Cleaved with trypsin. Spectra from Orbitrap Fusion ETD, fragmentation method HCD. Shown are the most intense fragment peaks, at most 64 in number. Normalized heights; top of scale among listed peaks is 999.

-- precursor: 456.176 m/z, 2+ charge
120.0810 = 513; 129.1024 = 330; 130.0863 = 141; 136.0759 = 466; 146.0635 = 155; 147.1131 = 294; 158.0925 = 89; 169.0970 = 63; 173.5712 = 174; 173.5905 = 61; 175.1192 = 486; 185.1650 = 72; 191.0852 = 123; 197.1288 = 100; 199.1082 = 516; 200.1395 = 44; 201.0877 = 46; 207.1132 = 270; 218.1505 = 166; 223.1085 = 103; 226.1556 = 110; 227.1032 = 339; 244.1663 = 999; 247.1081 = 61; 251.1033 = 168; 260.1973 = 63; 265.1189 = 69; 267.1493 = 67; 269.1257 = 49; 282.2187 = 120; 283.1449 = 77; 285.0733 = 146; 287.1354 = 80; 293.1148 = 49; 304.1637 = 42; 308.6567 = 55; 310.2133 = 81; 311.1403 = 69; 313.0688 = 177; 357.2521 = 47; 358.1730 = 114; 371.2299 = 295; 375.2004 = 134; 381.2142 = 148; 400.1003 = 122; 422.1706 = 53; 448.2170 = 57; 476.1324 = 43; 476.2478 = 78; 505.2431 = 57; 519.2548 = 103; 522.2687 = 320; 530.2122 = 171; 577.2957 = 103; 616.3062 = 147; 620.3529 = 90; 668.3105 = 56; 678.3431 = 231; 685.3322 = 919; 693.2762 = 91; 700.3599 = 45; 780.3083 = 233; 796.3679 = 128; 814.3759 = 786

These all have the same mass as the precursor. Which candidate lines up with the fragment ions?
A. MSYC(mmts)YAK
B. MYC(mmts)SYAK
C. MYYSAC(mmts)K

A, namely MSYC(mmts)YAK. Matched fragment ions of the b and y series: 6 for A, 4 for B and 2 for C.

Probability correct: 0.99
Peak assignments: 129.1024 is y1-H2O, 130.0863 is y1-NH3, 136.0759 is immonium Y, 147.1131 is y1, 191.0852 is a2, 200.1395 is y2-H2O, 218.1505 is y2, 381.2142 is y3, 530.2122 is y4, 693.2762 is y5, 780.3083 is y6